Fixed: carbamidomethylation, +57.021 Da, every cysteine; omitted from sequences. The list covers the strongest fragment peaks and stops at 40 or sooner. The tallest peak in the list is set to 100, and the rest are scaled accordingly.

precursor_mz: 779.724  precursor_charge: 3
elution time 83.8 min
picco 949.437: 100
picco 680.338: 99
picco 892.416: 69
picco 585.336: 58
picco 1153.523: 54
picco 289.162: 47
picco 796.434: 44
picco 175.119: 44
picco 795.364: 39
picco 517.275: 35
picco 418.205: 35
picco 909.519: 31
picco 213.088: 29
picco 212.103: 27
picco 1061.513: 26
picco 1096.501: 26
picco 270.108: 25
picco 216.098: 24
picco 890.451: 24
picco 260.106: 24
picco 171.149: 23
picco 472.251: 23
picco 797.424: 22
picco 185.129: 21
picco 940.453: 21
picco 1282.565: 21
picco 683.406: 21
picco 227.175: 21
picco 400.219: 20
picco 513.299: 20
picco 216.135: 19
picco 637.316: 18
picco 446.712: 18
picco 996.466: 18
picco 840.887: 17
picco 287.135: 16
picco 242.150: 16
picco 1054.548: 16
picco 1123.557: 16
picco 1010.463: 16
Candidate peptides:
* IASQLLGLMQEGFGPDYVENR (confident)
Modifications: none | Elemental formula: C103H161N27O33S | Monoisotopic mass: 2336.1471 Da | Stretches of unproven order: I1-A2, S3-Q4, L6-G7, L8-Q10
Fragment matches:
picco 949.437: 100 <y8>
picco 680.338: 99 <y5>
picco 892.416: 69 <y7>
picco 585.336: 58 <none>
picco 1153.523: 54 <y10>
picco 289.162: 47 <y2>
picco 796.434: 44 <none>
picco 175.119: 44 <y1>
picco 795.364: 39 <y6>
picco 517.275: 35 <y4>
picco 418.205: 35 <y3>
picco 909.519: 31 <b9-H2O>
picco 213.088: 29 <int PD>
picco 212.103: 27 <none>
picco 1061.513: 26 <none>
picco 1096.501: 26 <y9>
picco 270.108: 25 <int GPD>
picco 216.098: 24 <int SQ>
picco 890.451: 24 <none>
picco 260.106: 24 <int MQ>
picco 171.149: 23 <none>
picco 472.251: 23 <none>
picco 797.424: 22 <none>
picco 185.129: 21 <b2>
picco 940.453: 21 <none>
picco 1282.565: 21 <y11>
picco 683.406: 21 <b7>
picco 227.175: 21 <int LL>
picco 400.219: 20 <b4>
picco 513.299: 20 <b5>
picco 216.135: 19 <none>
picco 637.316: 18 <none>
picco 446.712: 18 <y7++>
picco 996.466: 18 <none>
picco 840.887: 17 <none>
picco 287.135: 16 <int ASQ>
picco 242.150: 16 <int QL>
picco 1054.548: 16 <none>
picco 1123.557: 16 <none>
picco 1010.463: 16 <none>

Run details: Taxonomy: Hyphomicrobium sp. MC8b. Sample conditions: strain: MC8b; material: cells; medium: mineral minimal medium; time: exponential phase; genome: PRJEB40967. Peptides were produced with trypsin as the protease. These spectra were measured on Q Exactive HF.